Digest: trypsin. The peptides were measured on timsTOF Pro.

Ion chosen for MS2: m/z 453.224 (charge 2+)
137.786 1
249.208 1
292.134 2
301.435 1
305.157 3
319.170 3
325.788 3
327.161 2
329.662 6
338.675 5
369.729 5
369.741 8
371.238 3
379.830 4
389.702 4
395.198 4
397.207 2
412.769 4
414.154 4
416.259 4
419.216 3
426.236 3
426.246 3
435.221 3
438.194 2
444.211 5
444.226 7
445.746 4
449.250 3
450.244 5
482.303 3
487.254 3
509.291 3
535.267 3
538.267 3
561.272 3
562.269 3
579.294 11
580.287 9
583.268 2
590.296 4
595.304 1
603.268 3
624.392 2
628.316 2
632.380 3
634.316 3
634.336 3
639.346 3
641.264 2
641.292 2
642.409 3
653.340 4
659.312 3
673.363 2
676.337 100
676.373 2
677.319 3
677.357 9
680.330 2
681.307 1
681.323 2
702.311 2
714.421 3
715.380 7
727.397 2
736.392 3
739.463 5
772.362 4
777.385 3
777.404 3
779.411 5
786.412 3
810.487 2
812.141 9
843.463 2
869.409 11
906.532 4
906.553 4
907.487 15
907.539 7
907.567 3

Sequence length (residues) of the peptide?
7 residues.

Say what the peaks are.
450.244 y3 +QFR
579.294 y4 +E
676.337 y5 +P
338.675 y5^2+
777.385 y6 +T
327.161 b3 +QTP
305.157 y2-NH3
561.272 y4-H2O
562.269 y4-NH3
659.312 y5-NH3
438.194 b4-H2O
444.226 parent-H2O^2+

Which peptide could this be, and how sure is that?
QTPEQFR
Posterior probability: 90%

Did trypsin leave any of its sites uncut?
Zero.